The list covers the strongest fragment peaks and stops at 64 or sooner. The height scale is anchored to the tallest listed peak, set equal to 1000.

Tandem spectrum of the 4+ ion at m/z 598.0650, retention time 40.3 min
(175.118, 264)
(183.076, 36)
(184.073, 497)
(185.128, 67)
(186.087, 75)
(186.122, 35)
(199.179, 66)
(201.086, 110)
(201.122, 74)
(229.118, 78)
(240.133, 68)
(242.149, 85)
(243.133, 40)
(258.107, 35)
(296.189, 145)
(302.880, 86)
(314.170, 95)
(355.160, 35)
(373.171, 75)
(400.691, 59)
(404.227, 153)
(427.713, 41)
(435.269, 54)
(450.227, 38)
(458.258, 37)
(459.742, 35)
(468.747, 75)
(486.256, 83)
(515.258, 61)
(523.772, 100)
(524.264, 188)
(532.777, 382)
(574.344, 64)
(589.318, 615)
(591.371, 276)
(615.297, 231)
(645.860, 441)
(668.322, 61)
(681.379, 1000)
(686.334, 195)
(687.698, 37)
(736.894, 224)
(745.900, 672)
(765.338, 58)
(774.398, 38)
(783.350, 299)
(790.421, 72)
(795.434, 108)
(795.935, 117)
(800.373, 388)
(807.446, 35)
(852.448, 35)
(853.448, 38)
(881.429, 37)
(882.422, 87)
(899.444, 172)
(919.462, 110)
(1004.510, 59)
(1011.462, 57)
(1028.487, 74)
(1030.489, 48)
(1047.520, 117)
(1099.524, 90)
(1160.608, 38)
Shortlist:
1) [Acetyl]-KSDLEANVEALIQETDFLRR, probable, 85%
Modifications: acetylation on the N-terminus | Formula: C103H169N29O36 | Precursor mass error: +1.0 ppm | Bond coverage: 14 of 19 | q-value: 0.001 | Order not fixed by the main ion series: K1-D3, T15-D16, F17-R19
Assigned peaks:
mz,ion
681.379,y11++
745.900,y12++
589.318,y9++
645.860,y10++
800.373,b7
532.777,y8++
783.350,b7-NH3
591.371,y4
175.118,y1
615.297,b5
736.894,y12-H2O++
686.334,b6
524.264,y8-NH3++
899.444,b8
404.227,y6++
296.189,y4++
795.935,y13++ iso1
1047.520,y8-NH3
201.086,int EA
919.462,y7-NH3
795.434,y13++
523.772,y8-H2O++
314.170,int LEA
1099.524,b10
882.422,b8-NH3
242.149,int IQ
486.256,b4
229.118,int DL
373.171,b3
468.747,y7++
186.087,int AN
201.122,int DL-CO
1028.487,b9
790.421,y6-NH3
240.133,b2-H2O
185.128,int AL
574.344,y4-NH3
668.322,b6-H2O
400.691,b7++
1011.462,b9-NH3
243.133,int LE
450.227,b8++
1160.608,y9-NH3
881.429,b8-H2O
458.258,a4
183.076,int EA-H2O
258.107,int QE
807.446,y6
459.742,y7-H2O++
355.160,b3-H2O
852.448,y14++

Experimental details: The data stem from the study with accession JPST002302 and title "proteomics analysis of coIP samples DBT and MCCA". Derived from Mus musculus. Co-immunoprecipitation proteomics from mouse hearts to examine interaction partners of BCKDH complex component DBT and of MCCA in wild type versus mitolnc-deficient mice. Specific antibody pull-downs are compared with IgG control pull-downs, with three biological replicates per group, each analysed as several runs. Recorded for this sample: genotype: wild type; treatment: anti-MCCA antibody pull-down. Proteolysis was carried out with trypsin. The instrument in this experiment was Q Exactive; ions were fragmented by HCD.